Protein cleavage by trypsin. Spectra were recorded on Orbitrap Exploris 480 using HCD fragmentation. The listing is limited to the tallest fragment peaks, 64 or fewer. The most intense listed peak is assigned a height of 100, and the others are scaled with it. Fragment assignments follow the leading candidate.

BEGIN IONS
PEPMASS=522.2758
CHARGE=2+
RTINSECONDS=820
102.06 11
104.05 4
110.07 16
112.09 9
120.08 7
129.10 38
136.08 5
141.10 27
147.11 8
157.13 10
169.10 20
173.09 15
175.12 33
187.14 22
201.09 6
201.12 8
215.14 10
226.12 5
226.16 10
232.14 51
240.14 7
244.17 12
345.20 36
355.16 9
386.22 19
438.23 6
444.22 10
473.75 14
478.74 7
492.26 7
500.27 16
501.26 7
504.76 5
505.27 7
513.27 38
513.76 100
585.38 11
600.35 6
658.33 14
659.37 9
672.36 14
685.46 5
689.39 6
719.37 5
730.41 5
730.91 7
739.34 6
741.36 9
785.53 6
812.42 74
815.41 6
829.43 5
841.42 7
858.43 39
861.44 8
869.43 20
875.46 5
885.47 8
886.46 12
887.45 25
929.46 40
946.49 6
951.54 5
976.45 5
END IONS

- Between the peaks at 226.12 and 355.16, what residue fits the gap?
  The two peaks differ by 129.04; this matches glutamate (E), residue mass 129.04.

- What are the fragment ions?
  175.12 is y1+ +R, 386.22 is y3+ +PN, 689.39 is y5+ +FR, 345.20 is y5++, 875.46 is y7+ +GE, 438.23 is y7++, 946.49 is y8+ +A, 473.75 is y8++, 169.10 is b2+ +PA, 226.12 is b3+ +G, 355.16 is b4+ +E, 658.33 is b6+ +FR, 869.43 is b8+ +PN, 672.36 is y5-NH3+, 858.43 is y7-NH3+, 929.46 is y8-NH3+, 141.10 is a2+, 513.27 is prec-H2O++, 513.76 is prec-NH3++, 102.06 is imm E, 112.09 is imm R-NH3, 120.08 is imm F

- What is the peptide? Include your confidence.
  - PAGEFRPNR - 0.98

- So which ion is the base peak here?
  The ion prec-NH3++ accounts for m/z 513.76: the whole peptide after loss of ammonia.

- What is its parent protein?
  FG-GAP repeat protein (DVU_3190, Q725K4, Nitratidesulfovibrio vulgaris), residues 245 to 253.

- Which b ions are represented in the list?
  b2, b3, b4, b6 and b8.

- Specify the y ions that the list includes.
  y1, y3, y5, y7 and y8.